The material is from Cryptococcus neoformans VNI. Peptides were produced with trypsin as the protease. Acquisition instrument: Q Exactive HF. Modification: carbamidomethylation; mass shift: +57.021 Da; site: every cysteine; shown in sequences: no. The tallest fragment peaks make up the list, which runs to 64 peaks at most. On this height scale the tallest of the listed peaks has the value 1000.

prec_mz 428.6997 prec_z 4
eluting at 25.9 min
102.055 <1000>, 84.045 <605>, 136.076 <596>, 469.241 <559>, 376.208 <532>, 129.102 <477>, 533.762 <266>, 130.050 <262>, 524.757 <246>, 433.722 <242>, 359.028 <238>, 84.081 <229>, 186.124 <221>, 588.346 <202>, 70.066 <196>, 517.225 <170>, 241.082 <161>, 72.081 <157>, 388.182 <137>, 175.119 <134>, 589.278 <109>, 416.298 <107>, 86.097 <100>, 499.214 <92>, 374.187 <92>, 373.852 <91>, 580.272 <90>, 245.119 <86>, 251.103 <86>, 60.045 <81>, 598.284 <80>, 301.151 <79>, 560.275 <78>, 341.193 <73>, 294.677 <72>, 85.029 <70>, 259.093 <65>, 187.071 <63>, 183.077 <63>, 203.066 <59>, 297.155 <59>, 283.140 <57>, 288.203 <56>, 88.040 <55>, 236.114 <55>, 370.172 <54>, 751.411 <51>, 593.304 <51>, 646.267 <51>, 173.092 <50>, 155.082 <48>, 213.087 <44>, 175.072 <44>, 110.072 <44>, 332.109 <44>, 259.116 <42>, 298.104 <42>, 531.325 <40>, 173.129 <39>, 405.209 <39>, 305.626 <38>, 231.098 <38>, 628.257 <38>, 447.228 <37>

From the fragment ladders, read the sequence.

The precursor at m/z 428.6997 with charge 4+ has a neutral mass of 1710.770 Da.

The y series goes from the C-terminus, and its starting value is water plus a proton (19.018):
y1 175.119: +156.101 = R
y2 288.203: +113.084 = L/I
y3 416.298: +128.095 = K
y4 531.325: +115.027 = D
y5 588.346: +57.021 = G
y6 751.411: +163.065 = Y
Mass difference, last y ion to MH+: 960.37 = a gap, left open

We read the b series from the N-terminus, starting from a proton (1.007):
b2 186.124: +185.117 = a gap, perhaps G + K
b3 301.151: +115.027 = D
b4 388.182: +87.031 = S
b5 517.225: +129.043 = E
b6 646.267: +129.042 = E

Joining the ladders at b 646.267 and y 751.411: 315.11 = a gap, perhaps E + W

Partial sequence: [gap 185.117]DSEE[gap 315.11]YGDKLR. Leu and Ile weigh the same, so both are written L.

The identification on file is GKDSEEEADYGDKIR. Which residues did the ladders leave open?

GK accounts for the 185.117 gap (calc. 185.116).
EAD accounts for the 315.11 gap (calc. 315.107).
The whole peptide comes to 1710.770 Da, against 1710.770 measured.

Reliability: 99%
Fragment annotation: {"y1": 175.119, "y2": 288.203, "y3": 416.298, "y4": 531.325, "y5": 588.346, "y5^2+": 294.677, "y6": 751.411, "y6^2+": 376.208, "y7^2+": 433.722, "y8^2+": 469.241, "y9^2+": 533.762, "y10^2+": 598.284, "b2": 186.124, "b3": 301.151, "b4": 388.182, "b5": 517.225, "b5^2+": 259.116, "b6": 646.267, "y9-H2O^2+": 524.757, "y10-H2O^2+": 589.278, "b3-H2O": 283.140, "b4-H2O": 370.172, "b5-H2O": 499.214, "b6-H2O": 628.257, "internal DS-CO": 175.072, "internal AD": 187.071, "internal DS": 203.066, "internal EE-CO": 231.098, "internal EE-H2O": 241.082, "internal EE": 259.093, "internal DSE": 332.109, "imm. S": 60.045, "imm. E-H2O": 84.045, "imm. K-NH3": 84.081, "imm. L/I": 86.097, "imm. D": 88.040, "imm. E": 102.055, "imm. Y": 136.076}